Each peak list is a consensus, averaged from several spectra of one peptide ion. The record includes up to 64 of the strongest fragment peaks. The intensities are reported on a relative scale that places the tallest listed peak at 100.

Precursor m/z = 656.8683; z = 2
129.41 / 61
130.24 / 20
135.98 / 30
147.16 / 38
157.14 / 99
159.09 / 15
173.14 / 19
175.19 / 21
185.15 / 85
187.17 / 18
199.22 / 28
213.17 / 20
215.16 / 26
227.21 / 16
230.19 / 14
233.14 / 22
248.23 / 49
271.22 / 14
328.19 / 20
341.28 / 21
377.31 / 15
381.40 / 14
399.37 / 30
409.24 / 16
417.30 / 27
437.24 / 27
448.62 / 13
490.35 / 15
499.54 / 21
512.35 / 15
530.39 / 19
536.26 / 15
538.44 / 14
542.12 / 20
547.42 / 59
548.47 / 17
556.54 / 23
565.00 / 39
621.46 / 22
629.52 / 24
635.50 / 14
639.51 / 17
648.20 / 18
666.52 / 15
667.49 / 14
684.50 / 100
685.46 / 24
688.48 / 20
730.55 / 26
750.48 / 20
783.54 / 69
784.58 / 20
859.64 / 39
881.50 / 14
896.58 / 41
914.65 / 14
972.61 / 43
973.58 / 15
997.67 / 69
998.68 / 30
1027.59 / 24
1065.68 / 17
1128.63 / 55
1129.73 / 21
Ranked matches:
* ALMTLVHGLETK | 0.99
Intensity explained: 58%
Peak identities:
y1	147.16
y2	248.23
y3	377.31
y4	490.35
y5	547.42
y6	684.50
y7	783.54
y8	896.58
y9	997.67
y9++	499.54
y10	1128.63
y10++	565.00
y11++	621.46
b2	185.15
b4	417.30
b5	530.39
b6	629.52
b10	1065.68
y2-H2O	230.19
b4-H2O	399.37
b5-H2O	512.35
a2	157.14
p-H2O++	648.20
y5 13C	548.47
y6 13C	685.46
y7 13C	784.58
y9 13C	998.68
y10 13C	1129.73

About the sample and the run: The sample under study is from Zea mays. Fragmentation was done with HCD. The fragment scans are low resolution (about ±0.5 m/z).